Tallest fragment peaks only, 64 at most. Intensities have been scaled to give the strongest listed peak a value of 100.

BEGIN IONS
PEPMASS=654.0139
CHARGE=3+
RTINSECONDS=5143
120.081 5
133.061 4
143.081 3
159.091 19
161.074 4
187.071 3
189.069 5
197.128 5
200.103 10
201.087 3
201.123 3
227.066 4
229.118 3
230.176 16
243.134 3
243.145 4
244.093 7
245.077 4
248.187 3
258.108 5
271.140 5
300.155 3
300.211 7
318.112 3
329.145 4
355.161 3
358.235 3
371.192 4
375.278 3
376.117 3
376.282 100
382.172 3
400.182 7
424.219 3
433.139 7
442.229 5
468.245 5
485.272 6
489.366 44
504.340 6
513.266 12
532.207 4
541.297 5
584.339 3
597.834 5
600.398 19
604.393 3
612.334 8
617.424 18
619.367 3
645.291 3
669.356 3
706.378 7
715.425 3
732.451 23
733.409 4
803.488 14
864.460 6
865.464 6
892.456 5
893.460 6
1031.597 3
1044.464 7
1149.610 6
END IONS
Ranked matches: {"AAGAELVGMEDLADQIK[TMT6plex]": "99%"}
Modifications: a TMT 6/10/11-plex tag on K17
Chemical formula: C81[13C]4H143N20[15N]O29S
Calculated monoisotopic mass: 1959.0186 Da
Precursor error: +0.7 ppm
Intensity explained: 43%
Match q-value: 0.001
Protein match: Large ribosomal subunit protein uL1 (rplA, P0A7L2)
Organism: Escherichia coli
Fragment assignments:
mz,ion
617.424,y3
732.451,y4
803.488,y5
1031.597,y7
143.081,b2
200.103,b3
271.140,b4
400.182,b5
513.266,b6
612.334,b7
669.356,b8
1044.464,b11
600.398,y3-17
715.425,y4-17
382.172,b5-18
243.145,a4
485.272,a6
584.339,a7
161.074,GM-28 internal
187.071,AD internal
189.069,GM internal
201.087,AE internal
201.123,DL-28 internal
227.066,ED-18 internal
229.118,DL internal
243.134,EL internal
244.093,DQ internal
245.077,ED internal
258.108,GAE internal
300.155,DLA internal
318.112,GME internal
329.145,AGAE internal
371.192,GAEL internal
376.117,MED internal
433.139,GMED internal

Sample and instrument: The sample material stems from Escherichia coli. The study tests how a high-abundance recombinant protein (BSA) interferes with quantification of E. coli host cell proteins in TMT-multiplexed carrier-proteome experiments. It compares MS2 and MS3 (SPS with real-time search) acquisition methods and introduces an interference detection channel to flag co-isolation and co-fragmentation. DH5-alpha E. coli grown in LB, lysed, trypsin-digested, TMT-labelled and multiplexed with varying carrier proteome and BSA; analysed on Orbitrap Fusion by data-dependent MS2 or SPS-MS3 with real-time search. Sample conditions: strain: DH5-alpha; material: cell lysate digest; medium: LB broth. Enzyme used for proteolysis: trypsin. Acquisition: HCD on Orbitrap Fusion.